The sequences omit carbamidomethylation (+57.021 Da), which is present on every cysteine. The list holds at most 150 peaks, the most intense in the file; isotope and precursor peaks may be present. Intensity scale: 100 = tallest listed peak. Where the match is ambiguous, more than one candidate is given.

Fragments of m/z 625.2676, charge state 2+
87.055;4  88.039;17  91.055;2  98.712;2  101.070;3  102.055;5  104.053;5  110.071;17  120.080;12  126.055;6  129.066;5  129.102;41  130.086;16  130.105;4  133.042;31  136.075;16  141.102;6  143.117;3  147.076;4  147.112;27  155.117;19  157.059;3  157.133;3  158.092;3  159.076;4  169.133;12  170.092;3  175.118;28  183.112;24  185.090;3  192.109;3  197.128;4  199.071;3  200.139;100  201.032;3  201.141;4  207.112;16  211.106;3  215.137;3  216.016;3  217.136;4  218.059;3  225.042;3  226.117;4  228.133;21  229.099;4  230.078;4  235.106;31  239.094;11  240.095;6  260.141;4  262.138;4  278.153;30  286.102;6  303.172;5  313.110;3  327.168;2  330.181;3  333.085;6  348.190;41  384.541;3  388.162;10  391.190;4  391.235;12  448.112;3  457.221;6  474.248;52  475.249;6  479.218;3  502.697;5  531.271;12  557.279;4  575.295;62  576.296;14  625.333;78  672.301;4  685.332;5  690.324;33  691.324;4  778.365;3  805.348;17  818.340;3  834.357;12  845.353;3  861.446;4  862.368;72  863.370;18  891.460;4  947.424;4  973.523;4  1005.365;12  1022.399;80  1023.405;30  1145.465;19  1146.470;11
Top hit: NLCGDDTPMAR
Certainty: 99%
Next best: none close
Mods: only the fixed ones | Molecular formula: C48H80N16O19S2 | Precursor mass error: -1.6 ppm | Backbone bonds with an ion: 7 of 10 | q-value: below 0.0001 | Protein: PPP2R1 (MEDL_18383, A0A8S3R522) | Protein's organism: Mytilus edulis | Order not shown by the fragments: N1-L2, P8-A10
Fragment assignments: 87.055 a1+, 88.039 D immonium, 104.053 M immonium, 133.042 C(cam) immonium, 158.092 y1-NH3+, 175.118 y1+, 200.139 a2+, 201.141 a2+ M+1, 211.106 b2-NH3+, 218.059 int(CG), 228.133 b2+, 229.099 int(PM), 333.085 int(CGD), 388.162 b3+, 448.112 int(CGDD), 457.221 y4-NH3+, 474.248 y4+, 475.249 y4+ M+1, 502.697 y9-H2O++, 557.279 y5-H2O+, 575.295 y5+, 576.296 y5+ M+1, 690.324 y6+, 691.324 y6+ M+1, 805.348 y7+, 862.368 y8+, 863.370 y8+ M+1, 1005.365 y9-NH3+, 1022.399 y9+, 1023.405 y9+ M+1

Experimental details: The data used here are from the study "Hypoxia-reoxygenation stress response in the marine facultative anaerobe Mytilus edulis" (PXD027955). The specimen is from Mytilus edulis. Sample details: material: digestive gland mitochondria; extract: phosphoprotein enrichment; treatment: normoxic control. Proteolytic enzyme: trypsin. Acquisition instrument: Q Exactive.